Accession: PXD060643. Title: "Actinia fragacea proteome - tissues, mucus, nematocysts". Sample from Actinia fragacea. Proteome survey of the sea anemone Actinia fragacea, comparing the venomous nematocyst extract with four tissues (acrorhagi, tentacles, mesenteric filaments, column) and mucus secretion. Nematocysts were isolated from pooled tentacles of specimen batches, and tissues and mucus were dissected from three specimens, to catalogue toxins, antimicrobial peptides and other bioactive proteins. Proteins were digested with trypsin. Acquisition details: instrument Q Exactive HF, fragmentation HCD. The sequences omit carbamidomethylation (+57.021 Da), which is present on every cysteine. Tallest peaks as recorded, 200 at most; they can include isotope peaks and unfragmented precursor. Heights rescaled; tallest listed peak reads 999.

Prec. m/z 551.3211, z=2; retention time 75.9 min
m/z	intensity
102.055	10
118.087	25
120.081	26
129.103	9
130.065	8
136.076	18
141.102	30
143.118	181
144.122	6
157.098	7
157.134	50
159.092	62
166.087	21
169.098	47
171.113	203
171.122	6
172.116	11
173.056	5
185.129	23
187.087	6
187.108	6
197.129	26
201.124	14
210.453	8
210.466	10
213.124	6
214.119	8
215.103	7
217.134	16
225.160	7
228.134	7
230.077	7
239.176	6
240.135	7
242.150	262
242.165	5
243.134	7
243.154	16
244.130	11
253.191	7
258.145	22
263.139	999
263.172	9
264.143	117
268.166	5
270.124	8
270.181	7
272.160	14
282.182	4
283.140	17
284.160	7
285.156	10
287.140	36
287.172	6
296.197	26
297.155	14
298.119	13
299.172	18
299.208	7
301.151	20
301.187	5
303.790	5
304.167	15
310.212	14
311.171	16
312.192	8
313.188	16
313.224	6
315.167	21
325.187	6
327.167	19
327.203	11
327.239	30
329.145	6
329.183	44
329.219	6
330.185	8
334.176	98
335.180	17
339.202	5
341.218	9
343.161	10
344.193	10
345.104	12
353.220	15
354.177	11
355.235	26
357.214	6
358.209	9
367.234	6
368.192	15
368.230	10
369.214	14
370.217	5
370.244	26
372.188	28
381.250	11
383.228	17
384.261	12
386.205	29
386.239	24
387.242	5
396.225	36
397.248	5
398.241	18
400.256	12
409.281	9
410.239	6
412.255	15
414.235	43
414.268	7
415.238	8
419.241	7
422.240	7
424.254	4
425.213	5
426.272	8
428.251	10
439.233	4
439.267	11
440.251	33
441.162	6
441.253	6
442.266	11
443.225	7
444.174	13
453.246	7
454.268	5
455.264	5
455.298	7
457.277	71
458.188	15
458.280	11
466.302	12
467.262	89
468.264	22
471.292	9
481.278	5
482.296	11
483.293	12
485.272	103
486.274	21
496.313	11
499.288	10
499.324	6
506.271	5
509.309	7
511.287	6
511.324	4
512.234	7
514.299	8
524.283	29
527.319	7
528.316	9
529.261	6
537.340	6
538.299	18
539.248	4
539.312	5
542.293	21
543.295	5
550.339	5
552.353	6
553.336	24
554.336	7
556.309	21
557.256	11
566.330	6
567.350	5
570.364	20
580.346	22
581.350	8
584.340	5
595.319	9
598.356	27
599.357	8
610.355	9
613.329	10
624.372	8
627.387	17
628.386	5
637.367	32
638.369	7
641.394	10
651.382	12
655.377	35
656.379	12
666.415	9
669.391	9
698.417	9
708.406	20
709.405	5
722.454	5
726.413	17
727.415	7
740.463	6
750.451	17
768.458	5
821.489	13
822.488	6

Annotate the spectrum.
y1+ +F 166.09, y2+ +P 263.14, y3+ +A 334.18, b2+ +GI 171.11, b3+ +A 242.15, b4+ +I 355.24, b5+ +S 442.27, b6+ +G 499.29, b7+ +V 598.36, b8+ +G 655.38, b9+ +L 768.46, b5-H2O+ 424.25, b6-H2O+ 481.28, b7-H2O+ 580.35, b8-H2O+ 637.37, b9-H2O+ 750.45, b10-H2O+ 821.49, a2+ 143.12, a4+ 327.24, a5+ 414.27, a6+ 471.29, a7+ 570.36, a8+ 627.39, a9+ 740.46, GV-CO internal 129.10, AP-CO internal 141.10, GV internal 157.10, IA-CO internal 157.13, AP internal 169.10, IA internal 185.13, IS internal 201.12, GVG internal 214.12, ISG-H2O internal 240.14, SGV internal 244.13, ISG internal 258.15, VGL internal 270.18, AIS internal 272.16, LAP internal 282.18, SGVG internal 301.15, GVGL internal 327.20, AISG internal 329.18, GLAP internal 339.20, VGLA internal 341.22, ISGV internal 357.21, imm(F) 120.08, a2+ isotope 144.12, b2+ isotope 172.12, b3+ isotope 243.15, y2+ isotope 264.14, AISG internal isotope 330.19, y3+ isotope 335.18, b7-H2O+ isotope 581.35, b7+ isotope 599.36, a8+ isotope 628.39, b8-H2O+ isotope 638.37, b8+ isotope 656.38, b10-H2O+ isotope 822.49

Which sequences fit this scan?
GIAISGVGLAPF, probability 99%

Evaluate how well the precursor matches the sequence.
The error is +4.2 ppm relative to the theoretical m/z of 551.3188.